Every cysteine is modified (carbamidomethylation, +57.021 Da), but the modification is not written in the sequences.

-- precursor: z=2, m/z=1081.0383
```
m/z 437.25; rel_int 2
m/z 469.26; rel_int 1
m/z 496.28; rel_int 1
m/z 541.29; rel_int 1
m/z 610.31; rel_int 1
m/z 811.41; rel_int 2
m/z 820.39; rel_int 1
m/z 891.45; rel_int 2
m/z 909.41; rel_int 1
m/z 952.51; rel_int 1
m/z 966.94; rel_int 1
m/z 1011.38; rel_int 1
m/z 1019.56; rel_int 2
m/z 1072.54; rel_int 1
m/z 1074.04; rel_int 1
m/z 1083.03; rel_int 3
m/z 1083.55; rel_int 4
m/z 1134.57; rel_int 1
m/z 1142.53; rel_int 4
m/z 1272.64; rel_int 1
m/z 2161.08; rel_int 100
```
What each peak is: 437.25 [y3 +VYR], 1019.56 [y8], 1134.57 [y9 +D], 541.29 [b5], 1142.53 [b9], 1072.54 [prec-NH3++]
Rank 1: LVQAEYWHDPIKEDVYR
Estimated probability: 0.90
Mods: none
Elemental formula: C100H145N25O29
Error: -0.9 ppm
Backbone bonds with an ion: 4 of 16
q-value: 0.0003
Source protein: Palmitoyl-protein thioesterase 1 (PPT1, P50897)
Position in protein: 180-196
Taxon: Homo sapiens
Precursor neutral mass: 2160.062 Da
Order taken from the database: L1-E5, Y6-H8, P10-D14, V15-R17

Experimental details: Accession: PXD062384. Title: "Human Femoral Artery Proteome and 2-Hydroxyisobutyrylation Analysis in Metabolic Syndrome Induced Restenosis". Biological source: Homo sapiens. The peptides come from proteins digested with trypsin. Instrument = timsTOF Pro. Processing: isotope clusters collapsed and converted to charge 1; other peaks left as measured.